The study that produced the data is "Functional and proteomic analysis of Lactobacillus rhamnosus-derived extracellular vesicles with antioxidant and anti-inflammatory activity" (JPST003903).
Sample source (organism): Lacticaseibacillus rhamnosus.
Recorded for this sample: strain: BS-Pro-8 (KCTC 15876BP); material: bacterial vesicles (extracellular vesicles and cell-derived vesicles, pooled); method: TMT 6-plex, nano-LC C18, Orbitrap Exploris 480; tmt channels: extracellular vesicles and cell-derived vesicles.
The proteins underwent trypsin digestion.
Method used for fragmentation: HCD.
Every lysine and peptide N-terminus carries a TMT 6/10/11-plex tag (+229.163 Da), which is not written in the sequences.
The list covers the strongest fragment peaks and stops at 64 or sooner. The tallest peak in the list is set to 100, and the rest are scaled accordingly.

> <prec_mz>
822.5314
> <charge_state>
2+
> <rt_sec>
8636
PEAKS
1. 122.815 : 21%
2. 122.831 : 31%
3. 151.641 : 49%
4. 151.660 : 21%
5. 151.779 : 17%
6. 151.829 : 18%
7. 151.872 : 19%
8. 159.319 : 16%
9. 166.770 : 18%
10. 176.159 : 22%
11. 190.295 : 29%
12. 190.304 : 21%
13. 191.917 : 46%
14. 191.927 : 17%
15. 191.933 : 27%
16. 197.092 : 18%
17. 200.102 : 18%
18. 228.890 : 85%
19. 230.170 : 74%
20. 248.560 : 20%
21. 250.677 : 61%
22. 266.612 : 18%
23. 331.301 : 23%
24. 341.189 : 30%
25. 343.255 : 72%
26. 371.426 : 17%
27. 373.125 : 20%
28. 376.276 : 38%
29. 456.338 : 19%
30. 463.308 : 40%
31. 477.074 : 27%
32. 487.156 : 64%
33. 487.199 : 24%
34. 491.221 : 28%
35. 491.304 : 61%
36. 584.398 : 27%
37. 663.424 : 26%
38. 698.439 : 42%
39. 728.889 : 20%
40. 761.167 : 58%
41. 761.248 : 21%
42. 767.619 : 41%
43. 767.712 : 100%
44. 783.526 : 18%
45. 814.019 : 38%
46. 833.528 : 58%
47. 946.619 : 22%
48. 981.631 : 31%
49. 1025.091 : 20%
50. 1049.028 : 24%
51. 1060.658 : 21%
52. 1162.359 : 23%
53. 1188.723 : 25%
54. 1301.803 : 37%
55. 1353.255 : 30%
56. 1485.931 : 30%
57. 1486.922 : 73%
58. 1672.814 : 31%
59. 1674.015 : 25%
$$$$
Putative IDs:
- ILQNLGLSLSK | 99%
PTMs: only the fixed ones | Formula: C69[13C]8H136N16[15N]2O20 | Intensity explained: 29% | Order not fixed by the main ion series: G6-L7, S8-L9
Matched peaks: cleaved tag at 230.170, b1 at 343.255, y6 at 833.528, b4 at 698.439, y2 at 463.308, precursor-NH3++ at 814.019, y1 at 376.276, y10 at 1301.803, b7 at 981.631, b3 at 584.398, y4 at 663.424, y9 at 1188.723, y7 at 946.619, y8 at 1060.658, b2 at 456.338